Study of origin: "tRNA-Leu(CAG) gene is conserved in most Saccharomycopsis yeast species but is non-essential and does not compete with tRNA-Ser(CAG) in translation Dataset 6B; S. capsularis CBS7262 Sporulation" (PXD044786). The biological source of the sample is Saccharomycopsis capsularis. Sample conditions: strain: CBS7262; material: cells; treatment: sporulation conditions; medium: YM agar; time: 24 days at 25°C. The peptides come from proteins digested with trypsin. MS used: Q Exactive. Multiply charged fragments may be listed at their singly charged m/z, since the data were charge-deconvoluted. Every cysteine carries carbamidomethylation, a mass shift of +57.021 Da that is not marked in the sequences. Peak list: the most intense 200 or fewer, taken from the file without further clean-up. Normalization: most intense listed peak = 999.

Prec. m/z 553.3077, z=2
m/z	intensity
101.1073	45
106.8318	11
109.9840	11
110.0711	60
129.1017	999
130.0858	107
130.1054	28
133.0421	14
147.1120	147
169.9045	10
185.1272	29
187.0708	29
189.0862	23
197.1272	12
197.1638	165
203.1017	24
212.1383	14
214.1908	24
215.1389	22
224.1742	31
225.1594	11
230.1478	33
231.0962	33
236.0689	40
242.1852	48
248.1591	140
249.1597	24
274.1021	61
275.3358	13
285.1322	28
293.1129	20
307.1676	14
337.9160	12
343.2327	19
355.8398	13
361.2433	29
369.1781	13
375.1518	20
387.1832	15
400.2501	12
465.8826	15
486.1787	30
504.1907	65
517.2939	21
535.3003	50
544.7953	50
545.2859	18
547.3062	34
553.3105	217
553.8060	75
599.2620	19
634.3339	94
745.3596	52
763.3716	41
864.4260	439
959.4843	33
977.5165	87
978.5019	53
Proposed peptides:
  KLTESGEITK - almost certain
PTMs: none
Molecular formula: C47H84N12O18
Bond coverage: 8 of 9
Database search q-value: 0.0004
From protein: H/ACA ribonucleoprotein complex subunit NOP10 (DASC09_014560, A0AAV5QHG3)
Protein positions: 19-28
Peak labels: 101.1073 is a1 | 129.1017 is y1-H2O | 130.0858 is y1-NH3 | 130.1054 is y1-H2O isotope | 147.1120 is y1 | 187.0708 is internal GE | 197.1272 is internal LT-H2O | 203.1017 is internal TE-CO | 214.1908 is a2 | 215.1389 is internal LT | 224.1742 is b2-H2O | 225.1594 is b2-NH3 | 230.1478 is y2-H2O | 231.0962 is internal TE | 242.1852 is b2 | 248.1591 is y2 | 249.1597 is y2 isotope | 274.1021 is internal ESG | 343.2327 is b3 | 361.2433 is y3 | 375.1518 is internal TESG | 387.1832 is internal SGEI | 544.7953 is precursor-NH3++ | 547.3062 is y5 | 634.3339 is y6 | 763.3716 is y7 | 864.4260 is y8 | 977.5165 is y9